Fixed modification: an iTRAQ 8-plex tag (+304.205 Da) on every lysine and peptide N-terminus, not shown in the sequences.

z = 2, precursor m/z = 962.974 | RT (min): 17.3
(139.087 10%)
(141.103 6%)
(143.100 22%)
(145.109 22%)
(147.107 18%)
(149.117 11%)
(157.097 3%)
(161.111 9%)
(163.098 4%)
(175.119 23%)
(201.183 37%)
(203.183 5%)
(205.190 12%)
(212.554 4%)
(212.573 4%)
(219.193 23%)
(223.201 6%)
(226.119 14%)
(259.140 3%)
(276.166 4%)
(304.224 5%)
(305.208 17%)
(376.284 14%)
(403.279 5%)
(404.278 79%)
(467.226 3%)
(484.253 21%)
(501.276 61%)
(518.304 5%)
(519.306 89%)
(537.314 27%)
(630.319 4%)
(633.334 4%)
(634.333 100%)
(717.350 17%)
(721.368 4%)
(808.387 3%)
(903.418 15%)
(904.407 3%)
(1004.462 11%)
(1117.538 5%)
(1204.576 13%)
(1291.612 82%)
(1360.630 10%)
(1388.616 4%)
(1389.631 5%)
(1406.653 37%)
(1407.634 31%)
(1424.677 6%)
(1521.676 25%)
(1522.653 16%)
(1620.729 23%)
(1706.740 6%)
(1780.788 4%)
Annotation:
y1 +R	175.12
y2 +T	276.17
y4 +PQ	501.28
y5 +E	630.32
y6 +S	717.35
y8 +GE	903.42
y9 +T	1004.46
y10 +L	1117.54
y11 +S	1204.58
y12 +S	1291.61
y13 +N(deam)	1406.65
y14 +D	1521.68
b1 +V	404.28
b2 +D	519.31
b3 +N(deam)	634.33
b4 +S	721.37
b5 +S	808.39
b11	1424.68
y2-NH3	259.14
y4-NH3	484.25
y13-H2O	1388.62
b11-NH3	1407.63
a1	376.28
internal PQ	226.12
y13-H2O isotope	1389.63
Proposed peptides:
1. VDN(deam)SSLTGESEPQTR (99%)
Mods: deamidation on N3; Formula: C71[13C]7H129N22[15N]O33; Share of listed intensity explained: 67%; Cleavages seen: 12 of 14; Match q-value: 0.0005; Order taken from the database: G8-E9, P12-Q13

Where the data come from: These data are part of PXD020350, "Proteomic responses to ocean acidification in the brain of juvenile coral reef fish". In terms of species, the sample is from Acanthochromis polyacanthus. Protease: trypsin. Acquisition instrument: Q Exactive HF.